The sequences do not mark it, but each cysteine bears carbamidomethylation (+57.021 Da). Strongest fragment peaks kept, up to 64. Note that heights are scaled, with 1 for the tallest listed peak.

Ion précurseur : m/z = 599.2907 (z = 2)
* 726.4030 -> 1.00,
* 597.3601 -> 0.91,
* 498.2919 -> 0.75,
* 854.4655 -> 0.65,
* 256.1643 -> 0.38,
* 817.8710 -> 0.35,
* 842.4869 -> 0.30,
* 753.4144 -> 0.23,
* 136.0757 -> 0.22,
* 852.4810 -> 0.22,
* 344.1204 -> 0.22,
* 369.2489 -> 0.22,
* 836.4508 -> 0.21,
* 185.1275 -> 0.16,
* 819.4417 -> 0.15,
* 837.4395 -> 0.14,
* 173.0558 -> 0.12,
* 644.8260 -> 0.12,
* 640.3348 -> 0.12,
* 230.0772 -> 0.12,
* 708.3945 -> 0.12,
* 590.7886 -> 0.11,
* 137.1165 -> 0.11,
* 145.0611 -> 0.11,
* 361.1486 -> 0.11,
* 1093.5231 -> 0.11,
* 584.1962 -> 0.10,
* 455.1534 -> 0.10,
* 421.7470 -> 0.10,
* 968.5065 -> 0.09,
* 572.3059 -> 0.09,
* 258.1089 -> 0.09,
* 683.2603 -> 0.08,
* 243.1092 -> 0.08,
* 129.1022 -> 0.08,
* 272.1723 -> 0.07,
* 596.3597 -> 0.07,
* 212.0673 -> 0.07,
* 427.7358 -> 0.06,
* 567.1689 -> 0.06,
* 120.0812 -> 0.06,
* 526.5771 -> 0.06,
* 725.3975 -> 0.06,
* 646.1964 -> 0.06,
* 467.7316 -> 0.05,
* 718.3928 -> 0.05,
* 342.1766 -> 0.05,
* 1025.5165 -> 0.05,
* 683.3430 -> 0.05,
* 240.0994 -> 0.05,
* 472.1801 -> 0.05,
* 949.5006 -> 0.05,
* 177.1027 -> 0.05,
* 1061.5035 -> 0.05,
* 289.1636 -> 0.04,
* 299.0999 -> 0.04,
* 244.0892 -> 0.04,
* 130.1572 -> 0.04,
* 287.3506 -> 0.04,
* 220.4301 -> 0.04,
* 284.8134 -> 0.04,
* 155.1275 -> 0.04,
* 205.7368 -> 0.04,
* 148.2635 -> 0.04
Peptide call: DGGNQEVEIAR[Label:13C(6)15N(4)], confident
Modifications: a heavy SILAC label on R11; Chemical formula: C41[13C]6H78N12[15N]4O20; Theoretical neutral mass: 1196.5661 Da; Precursor mass error: +0.6 ppm; Matched intensity: 62%; Protein match: cAMP-dependent protein kinase type II-alpha regulatory subunit (PRKAR2A, P13861); Residues: 319-329; Residues the ladder does not order: D1-G2
Fragment annotation: a2 145.0611, b2 173.0558, y1 185.1275, b3-H2O 212.0673, b3 230.0772, int. QE-H2O 240.0994, int. NQ 243.1092, y2 256.1643, int. QE 258.1089, b4 344.1204, y3 369.2489, y7++ 427.7358, b5-NH3 455.1534, b5 472.1801, y4 498.2919, b6-NH3 584.1962, y5 597.3601, b7-NH3 683.2603, y6-H2O 708.3945, y6 726.4030, y7-H2O 836.4508, y7-NH3 837.4395, y7 854.4655, y8 968.5065

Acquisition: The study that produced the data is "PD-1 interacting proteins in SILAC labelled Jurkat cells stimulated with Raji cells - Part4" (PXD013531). Taxonomy: Homo sapiens. Recorded for this sample: strain: Jurkat T cells with heavy-labelled Raji B cells; material: PD-1-OST affinity-purified complexes from cell lysate; extract: Strep-Tactin affinity purification. Proteolytic enzyme: trypsin. The instrument in this experiment was Orbitrap Fusion Lumos. Processing: isotope clusters collapsed and converted to charge 1; other peaks left as measured.